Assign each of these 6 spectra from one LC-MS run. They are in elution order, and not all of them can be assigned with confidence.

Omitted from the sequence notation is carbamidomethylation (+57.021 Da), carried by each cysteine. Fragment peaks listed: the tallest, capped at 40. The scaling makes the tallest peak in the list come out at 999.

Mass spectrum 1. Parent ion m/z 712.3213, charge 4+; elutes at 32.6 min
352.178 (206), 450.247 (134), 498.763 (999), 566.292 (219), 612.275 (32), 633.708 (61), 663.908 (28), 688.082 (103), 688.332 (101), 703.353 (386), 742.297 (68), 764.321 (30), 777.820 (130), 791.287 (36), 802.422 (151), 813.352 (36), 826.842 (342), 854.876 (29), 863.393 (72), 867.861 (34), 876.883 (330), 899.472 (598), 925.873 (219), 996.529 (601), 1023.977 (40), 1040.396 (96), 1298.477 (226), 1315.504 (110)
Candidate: RPNEDS[Phospho]DEDEEKGAVVPPVHDIYR
Confidence: probable
Molecular formula: C117H181N34O47P
Protein match: Cleavage stimulation factor subunit 3 (CSTF3, Q12996)
Position in protein: 686-709
Ions assigned:
498.763 → y(8)++
996.529 → y(8)
899.472 → y(7)
703.353 → y(5)
876.883 → b(16)-H3PO4++
1298.477 → b(11)-H3PO4
566.292 → y(4)
925.873 → b(16)++
352.178 → y(5)++
802.422 → y(6)
450.247 → y(7)++
777.820 → b(14)-H3PO4++
1040.396 → b(9)-H3PO4
742.297 → b(13)-H3PO4++
791.287 → b(13)++
612.275 → b(5)

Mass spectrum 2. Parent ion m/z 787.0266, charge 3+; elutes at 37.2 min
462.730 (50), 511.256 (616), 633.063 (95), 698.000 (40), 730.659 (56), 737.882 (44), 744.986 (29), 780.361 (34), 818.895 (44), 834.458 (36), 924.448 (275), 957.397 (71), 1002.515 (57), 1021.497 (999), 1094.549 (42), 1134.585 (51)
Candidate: VAPQNDS[Phospho]FGTQLPPMHQQQR
Confidence: possible
Other possibilities: VAPQNDSFGT[Phospho]QLPPMHQQQR [unlikely]
Same sequence; the site is what is uncertain.
Ions assigned, assuming the first:
1021.497 → y(8)
511.256 → y(8)++
924.448 → y(7)
1134.585 → y(9)
462.730 → y(7)++
818.895 → y(14)-H3PO4++

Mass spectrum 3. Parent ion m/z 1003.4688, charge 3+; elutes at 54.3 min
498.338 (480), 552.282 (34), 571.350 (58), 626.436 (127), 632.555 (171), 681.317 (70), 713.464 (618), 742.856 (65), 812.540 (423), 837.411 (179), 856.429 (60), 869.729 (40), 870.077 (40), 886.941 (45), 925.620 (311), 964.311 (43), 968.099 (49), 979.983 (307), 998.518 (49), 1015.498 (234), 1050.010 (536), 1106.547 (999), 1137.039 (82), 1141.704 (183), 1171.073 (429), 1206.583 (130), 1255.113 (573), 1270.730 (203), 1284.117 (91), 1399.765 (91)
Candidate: LSGSGPAELS[Phospho]AGEDEEEESELVSKPLLR
Confidence: confident
Molecular formula: C123H203N32O53P
Protein match: Rho GTPase-activating protein 9 (ARHGAP9, Q9BRR9)
Position in protein: 466-493
Ions assigned:
1106.547 → y(20)-H3PO4++
713.464 → y(6)
1255.113 → y(23)-H3PO4++
1050.010 → y(19)-H3PO4++
498.338 → y(4)
1171.073 → y(21)-H3PO4++
812.540 → y(7)
925.620 → y(8)
979.983 → y(17)++
1015.498 → y(18)++
1270.730 → y(11)
1141.704 → y(10)
1206.583 → y(22)-H3PO4++
626.436 → y(5)
1399.765 → y(12)
681.317 → b(8)-H2O
571.350 → y(10)++
886.941 → y(15)++
552.282 → b(7)-H2O

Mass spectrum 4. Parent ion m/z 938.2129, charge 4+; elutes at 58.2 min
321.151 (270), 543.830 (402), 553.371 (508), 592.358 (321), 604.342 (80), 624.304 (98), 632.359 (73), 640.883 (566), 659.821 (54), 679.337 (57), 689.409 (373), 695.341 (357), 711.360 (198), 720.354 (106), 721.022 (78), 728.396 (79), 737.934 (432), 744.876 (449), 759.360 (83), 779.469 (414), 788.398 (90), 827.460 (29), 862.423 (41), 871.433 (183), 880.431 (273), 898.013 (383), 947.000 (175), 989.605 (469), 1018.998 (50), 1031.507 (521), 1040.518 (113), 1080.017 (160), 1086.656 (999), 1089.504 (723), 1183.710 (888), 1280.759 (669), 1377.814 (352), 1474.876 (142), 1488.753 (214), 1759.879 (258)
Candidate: KPSKYPLCSADAAVSTT[Phospho]PPGS[Phospho]PPPPPPLPEPPVLK
Confidence: likely
Other possibilities: KPSKYPLCSADAAVS[Phospho]TTPPGS[Phospho]PPPPPPLPEPPVLK [unlikely]; KPSKYPLCSADAAVST[Phospho]TPPGS[Phospho]PPPPPPLPEPPVLK [unlikely]
Same sequence; the site is what is uncertain.
Protein match: Death-inducer obliterator 1 (DIDO1, Q9BTC0)
Position in protein: 1240-1274
Ions assigned, assuming the first:
1086.656 → y(10)
1183.710 → y(11)
1089.504 → b(21)-H3PO4++
1280.759 → y(12)
640.883 → y(12)++
553.371 → y(5)
989.605 → y(9)
744.876 → b(14)++
737.934 → y(14)++
779.469 → y(7)
543.830 → y(10)++
898.013 → y(18)-H3PO4++
689.409 → y(13)++
695.341 → b(13)++
1377.814 → y(13)
592.358 → y(11)++
880.431 → b(17)-H3PO4++
1759.879 → b(17)-H3PO4
1488.753 → b(14)
947.000 → y(18)++
1474.876 → y(14)
624.304 → b(11)++
788.398 → b(15)++
604.342 → b(5)
659.821 → b(12)++

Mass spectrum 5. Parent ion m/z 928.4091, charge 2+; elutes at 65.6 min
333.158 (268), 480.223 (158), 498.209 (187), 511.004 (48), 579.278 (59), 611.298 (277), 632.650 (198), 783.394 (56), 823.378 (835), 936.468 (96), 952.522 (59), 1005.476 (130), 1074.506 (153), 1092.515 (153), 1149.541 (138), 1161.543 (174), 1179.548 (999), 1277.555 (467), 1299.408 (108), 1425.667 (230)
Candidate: GFQFVSSS[Phospho]LPDICYR
Confidence: likely
Other possibilities: GFQFVSS[Phospho]SLPDICYR [unlikely]
Same sequence; the site is what is uncertain.
Protein match: CCHC-type zinc finger nucleic acid binding protein (CNBP, P62633)
Position in protein: 42-56
Ions assigned, assuming the first:
1179.548 → y(10)-H3PO4
823.378 → y(6)
611.298 → y(4)
333.158 → b(3)
1425.667 → y(12)-H3PO4
498.209 → y(3)
480.223 → b(4)
1092.515 → y(9)-H3PO4
1005.476 → y(8)-H3PO4
936.468 → y(7)

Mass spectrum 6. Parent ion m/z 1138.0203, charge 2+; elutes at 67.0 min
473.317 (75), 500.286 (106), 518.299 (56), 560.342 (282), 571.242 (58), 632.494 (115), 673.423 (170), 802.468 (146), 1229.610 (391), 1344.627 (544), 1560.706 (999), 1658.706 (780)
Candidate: FIIGSVSEDNS[Phospho]EDEISNLVK
Confidence: probable
Molecular formula: C94H152N23O40P
Protein match: Acetyl-CoA carboxylase 1 (ACACA, Q13085)
Position in protein: 19-38
Ions assigned:
1560.706 → y(14)-H3PO4
1658.706 → y(14)
1344.627 → y(12)-H3PO4
1229.610 → y(11)-H3PO4
560.342 → y(5)
673.423 → y(6)
802.468 → y(7)
500.286 → b(5)-H2O
473.317 → y(4)
518.299 → b(5)

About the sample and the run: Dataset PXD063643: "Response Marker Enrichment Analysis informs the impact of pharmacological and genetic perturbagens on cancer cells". Taxonomy: Homo sapiens. This study builds and validates an enrichment method, Response Marker Enrichment Analysis, for inferring the effects of drugs on cancer cells from proteomics data. In this phosphoproteomics set, three acute myeloid leukaemia cell lines (P31/FUJ, MV4-11, HL-60) were treated with cytarabine for 2, 6 or 24 hours or left as controls, in triplicate, to build compound activity marker signatures. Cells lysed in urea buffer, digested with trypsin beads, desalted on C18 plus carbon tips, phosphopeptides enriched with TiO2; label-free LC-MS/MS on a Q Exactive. Recorded for this sample: strain: HL-60; material: acute myeloid leukaemia cell line cells; health: acute myeloid leukaemia; treatment: cytarabine; dose: 2 µM; time: 6 h; extract: phosphopeptide enrichment (TiO2). The protease used was trypsin. The mass spectrometer used for acquisition was Q Exactive.